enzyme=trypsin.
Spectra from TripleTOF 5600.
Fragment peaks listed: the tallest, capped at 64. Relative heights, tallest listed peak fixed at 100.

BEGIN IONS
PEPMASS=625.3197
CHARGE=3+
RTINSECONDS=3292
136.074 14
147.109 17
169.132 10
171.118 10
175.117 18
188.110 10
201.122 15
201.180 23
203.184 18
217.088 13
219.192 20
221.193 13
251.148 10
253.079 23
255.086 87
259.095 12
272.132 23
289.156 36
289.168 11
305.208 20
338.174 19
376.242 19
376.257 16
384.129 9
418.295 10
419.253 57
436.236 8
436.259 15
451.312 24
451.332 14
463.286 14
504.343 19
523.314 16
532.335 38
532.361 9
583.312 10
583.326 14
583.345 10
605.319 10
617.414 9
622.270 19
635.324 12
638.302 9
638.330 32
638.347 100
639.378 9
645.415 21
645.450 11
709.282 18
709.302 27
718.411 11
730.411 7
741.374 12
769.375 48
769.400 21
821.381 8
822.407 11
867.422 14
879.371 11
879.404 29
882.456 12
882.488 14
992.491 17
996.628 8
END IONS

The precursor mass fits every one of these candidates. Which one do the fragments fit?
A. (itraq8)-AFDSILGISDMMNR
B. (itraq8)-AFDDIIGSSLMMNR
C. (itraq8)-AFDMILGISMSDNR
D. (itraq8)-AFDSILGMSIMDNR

Result: C, (itraq8)-AFDMILGISMSDNR.

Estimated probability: 99%
Ions assigned: 175.117 y1 | 289.156 y2 | 622.270 y5 | 709.302 y6 | 879.404 y8 | 992.491 y9 | 523.314 b2 | 638.347 b3 | 769.375 b4 | 882.456 b5 | 272.132 y2-NH3